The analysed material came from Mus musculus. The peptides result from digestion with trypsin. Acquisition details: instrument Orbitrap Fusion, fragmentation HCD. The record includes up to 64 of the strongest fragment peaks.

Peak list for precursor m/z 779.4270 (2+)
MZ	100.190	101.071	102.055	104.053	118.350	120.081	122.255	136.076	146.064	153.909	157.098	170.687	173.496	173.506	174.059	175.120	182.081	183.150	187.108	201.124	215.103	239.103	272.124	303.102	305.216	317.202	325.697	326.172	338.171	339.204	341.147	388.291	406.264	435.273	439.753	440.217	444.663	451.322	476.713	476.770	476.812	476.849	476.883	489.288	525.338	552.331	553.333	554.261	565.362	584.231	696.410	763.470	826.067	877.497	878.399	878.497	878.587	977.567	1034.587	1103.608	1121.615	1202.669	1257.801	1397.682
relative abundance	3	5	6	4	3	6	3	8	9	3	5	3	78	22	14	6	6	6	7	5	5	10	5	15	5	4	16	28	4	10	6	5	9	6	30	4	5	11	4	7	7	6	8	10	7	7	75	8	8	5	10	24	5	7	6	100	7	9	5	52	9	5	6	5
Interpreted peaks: b5 = 878.497; b2 = 553.333; b8-H2O = 1103.608; internal PLD = 326.172; b4 = 763.470; y2 = 239.103; b1 = 406.264; b8 = 1121.615; b6 = 977.567; immonium Y = 136.076; internal SV = 187.108; a2 = 525.338; y1 = 182.081; immonium F = 120.081; tag ion = 305.216; b9-H2O = 1202.669; internal VG = 157.098; internal DVG = 272.124; internal DV = 215.103; b7 = 1034.587; y3 = 338.171
Best hit: [TMTpro]-TFPLDVGSVVGY, 0.99
Mods: a TMTpro tag on the N-terminus
Mass error: -1.1 ppm
Matched intensity: 49%
Bonds covered: 10 of 11
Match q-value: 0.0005
Protein match: Prolyl endopeptidase (Prep, Q9QUR6)
Taxon: Mus musculus
Stretches of unproven order: P3-L4